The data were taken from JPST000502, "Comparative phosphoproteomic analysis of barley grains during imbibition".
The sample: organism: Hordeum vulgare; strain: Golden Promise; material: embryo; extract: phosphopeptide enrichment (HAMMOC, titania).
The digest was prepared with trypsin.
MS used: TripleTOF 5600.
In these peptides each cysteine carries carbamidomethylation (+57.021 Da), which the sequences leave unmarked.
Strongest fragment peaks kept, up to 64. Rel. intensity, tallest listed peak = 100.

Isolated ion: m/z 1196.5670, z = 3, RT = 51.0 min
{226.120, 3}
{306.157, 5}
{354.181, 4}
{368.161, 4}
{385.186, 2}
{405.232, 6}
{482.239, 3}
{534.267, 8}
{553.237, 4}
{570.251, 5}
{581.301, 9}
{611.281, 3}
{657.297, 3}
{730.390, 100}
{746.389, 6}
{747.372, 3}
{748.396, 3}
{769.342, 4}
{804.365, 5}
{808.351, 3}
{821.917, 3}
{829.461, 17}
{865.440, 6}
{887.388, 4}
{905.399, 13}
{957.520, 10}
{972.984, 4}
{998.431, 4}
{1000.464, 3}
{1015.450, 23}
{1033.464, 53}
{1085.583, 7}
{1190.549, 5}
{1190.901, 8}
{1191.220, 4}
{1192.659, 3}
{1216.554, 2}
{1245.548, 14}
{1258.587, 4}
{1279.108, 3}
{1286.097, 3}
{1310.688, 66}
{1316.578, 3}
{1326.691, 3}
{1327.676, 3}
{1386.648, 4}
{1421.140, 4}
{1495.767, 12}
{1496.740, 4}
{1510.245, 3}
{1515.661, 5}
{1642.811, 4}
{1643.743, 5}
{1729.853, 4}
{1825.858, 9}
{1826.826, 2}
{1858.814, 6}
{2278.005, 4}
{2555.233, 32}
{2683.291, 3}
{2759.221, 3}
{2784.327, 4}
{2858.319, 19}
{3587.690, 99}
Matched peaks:
306.157,y2
405.232,y3
534.267,y4
730.390,y6
829.461,y7
957.520,y8
1085.583,y9
1310.688,y11
1495.767,y13
748.396,y13++
1642.811,y14
821.917,y14++
1729.853,y15
865.440,y15++
972.984,y17++
2555.233,y22
2683.291,y23
2784.327,y24
385.186,b3
657.297,b6
804.365,b7
905.399,b8
1033.464,b9
1258.587,b11
1386.648,b12
1515.661,b13
1643.743,b14
1858.814,b16
2278.005,b20
2759.221,b24
2858.319,b25
368.161,b3-NH3
553.237,b5-NH3
887.388,b8-H2O
1015.450,b9-H2O
1190.549,p-H2O+++
1190.901,p-NH3+++
3587.690,p
226.120,int QP
482.239,int QPQQ
581.301,int PQQQV
611.281,int PQQQ(+0.98)Q
Proposed peptide: QQQGQSFTQPQQQ(+0.98)QSQSFGQPQQQVPVEVMR [possible, 60%] or QQQGQSFTQPQQQQ(+0.98)SQSFGQPQQQVPVEVMR [unlikely, 30%] or QQQGQSFTQPQQ(+0.98)QQSQSFGQPQQQVPVEVMR [unlikely, 5%]
Same sequence; the site is what is uncertain.